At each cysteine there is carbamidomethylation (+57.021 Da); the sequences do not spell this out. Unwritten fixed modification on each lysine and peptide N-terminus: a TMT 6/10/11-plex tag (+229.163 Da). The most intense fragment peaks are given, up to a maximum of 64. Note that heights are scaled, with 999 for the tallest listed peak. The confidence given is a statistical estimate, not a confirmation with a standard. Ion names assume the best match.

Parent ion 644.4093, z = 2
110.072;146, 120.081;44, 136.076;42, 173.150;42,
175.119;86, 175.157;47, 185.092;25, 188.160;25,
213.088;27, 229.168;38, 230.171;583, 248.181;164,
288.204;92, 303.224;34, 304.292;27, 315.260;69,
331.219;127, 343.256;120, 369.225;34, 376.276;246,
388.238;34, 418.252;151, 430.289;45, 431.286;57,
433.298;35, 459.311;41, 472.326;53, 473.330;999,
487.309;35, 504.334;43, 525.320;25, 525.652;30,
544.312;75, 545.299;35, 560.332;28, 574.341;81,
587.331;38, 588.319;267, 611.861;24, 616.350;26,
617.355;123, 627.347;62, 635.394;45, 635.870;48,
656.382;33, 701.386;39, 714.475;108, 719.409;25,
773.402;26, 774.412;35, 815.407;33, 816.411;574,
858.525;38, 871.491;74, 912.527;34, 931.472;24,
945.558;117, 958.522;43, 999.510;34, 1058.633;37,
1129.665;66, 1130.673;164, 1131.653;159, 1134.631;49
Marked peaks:
m/z 376.28: y(1)+
m/z 504.33: y(2)+
m/z 714.48: y(4)+
m/z 858.53: y(6)+
m/z 945.56: y(7)+
m/z 343.26: b(1)+
m/z 430.29: b(2)+
m/z 487.31: b(3)+
m/z 574.34: b(4)+
m/z 912.53: b(7)+
m/z 315.26: a(1)+
m/z 459.31: a(3)+
m/z 635.39: prec-H2O++
m/z 230.17: whole tag
What it could be:
- ISGSPLQK - firm
PTMs: only the fixed ones
Chemical formula: C52[13C]8H104N12[15N]2O16
Monoisotopic mass: 1286.7964 Da
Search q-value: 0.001
Order taken from the database: P5-L6

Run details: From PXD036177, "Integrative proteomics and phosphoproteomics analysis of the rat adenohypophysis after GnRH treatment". Origin (species): Rattus norvegicus. Conditions of this sample: material: adenohypophysis; multiplexed conditions: negative control and GnRH (gonadorelin) treated. Peptides were generated by digestion with trypsin. Spectra were acquired by HCD fragmentation; the instrument was Q Exactive HF.